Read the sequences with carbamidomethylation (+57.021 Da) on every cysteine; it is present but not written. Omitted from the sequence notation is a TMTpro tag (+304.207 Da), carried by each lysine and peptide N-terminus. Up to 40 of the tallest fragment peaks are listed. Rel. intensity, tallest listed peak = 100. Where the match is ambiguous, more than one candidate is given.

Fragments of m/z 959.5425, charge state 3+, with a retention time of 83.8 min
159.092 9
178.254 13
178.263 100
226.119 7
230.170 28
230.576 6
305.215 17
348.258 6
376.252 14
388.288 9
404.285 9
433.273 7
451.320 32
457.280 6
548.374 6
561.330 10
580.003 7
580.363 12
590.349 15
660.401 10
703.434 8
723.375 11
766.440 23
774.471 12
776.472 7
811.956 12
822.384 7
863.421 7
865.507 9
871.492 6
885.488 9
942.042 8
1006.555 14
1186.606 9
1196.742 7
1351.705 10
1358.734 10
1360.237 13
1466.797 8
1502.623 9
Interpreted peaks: 451.320 y1+ +K, 580.363 y2+ +E, 766.440 y3+ +W, 865.507 y4+ +V, 376.252 b1+ +A, 433.273 b2+ +G, 561.330 b4+ +GA, 660.401 b5+ +V, 811.956 b11++, 885.488 b12++ +F, 942.042 b13++ +L, 1006.555 b14++ +E, 348.258 a1+, 159.092 Imm-W, 305.215 intact tag
Best candidate: AGGAVSGEEKQFLEVWEK
Confidence: very strong
Other possibilities: none in contention
Theoretical neutral mass: 2875.5901 Da | Precursor error: +5.4 ppm | Share of listed intensity explained: 37% | Protein: Acylamino-acid-releasing enzyme (Apeh, Q8R146) | Residues: 109-126 | Precursor neutral mass: 2875.606 Da | Residues whose order the peaks leave open: G3-A4, S6-Q11

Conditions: The sample was taken from Mus musculus. Conditions of this sample: material: heart. The peptides come from proteins digested with trypsin. Spectra were recorded on Orbitrap Fusion Lumos using HCD fragmentation.